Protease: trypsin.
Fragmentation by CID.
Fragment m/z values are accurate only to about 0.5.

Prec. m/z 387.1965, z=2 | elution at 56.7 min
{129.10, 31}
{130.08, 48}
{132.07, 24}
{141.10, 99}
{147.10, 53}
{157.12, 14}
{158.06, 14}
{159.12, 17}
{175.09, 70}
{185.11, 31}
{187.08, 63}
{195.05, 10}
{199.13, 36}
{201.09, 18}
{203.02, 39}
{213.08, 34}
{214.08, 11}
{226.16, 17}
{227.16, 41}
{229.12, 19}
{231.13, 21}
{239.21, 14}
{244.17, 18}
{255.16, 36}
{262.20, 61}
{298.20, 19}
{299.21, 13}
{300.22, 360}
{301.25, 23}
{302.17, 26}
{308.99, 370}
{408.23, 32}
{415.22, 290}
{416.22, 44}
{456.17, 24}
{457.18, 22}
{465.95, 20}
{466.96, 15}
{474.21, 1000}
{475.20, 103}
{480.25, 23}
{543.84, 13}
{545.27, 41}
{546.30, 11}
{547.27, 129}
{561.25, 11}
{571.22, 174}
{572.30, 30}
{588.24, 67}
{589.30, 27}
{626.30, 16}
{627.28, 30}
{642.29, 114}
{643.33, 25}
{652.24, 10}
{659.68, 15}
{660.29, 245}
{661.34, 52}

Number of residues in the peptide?
Peptide length = 7 residues.

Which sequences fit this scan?
MVQDPAI
How sure: probable, 95%

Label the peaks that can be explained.
132.07 → y1
300.22 → y3
415.22 → y4
231.13 → b2
474.21 → b4
571.22 → b5
185.11 → y2-18
213.08 → b2-18
456.17 → b4-18
642.29 → b6 or y6
416.22 → y4 iso1
475.20 → b4 iso1
572.30 → b5 iso1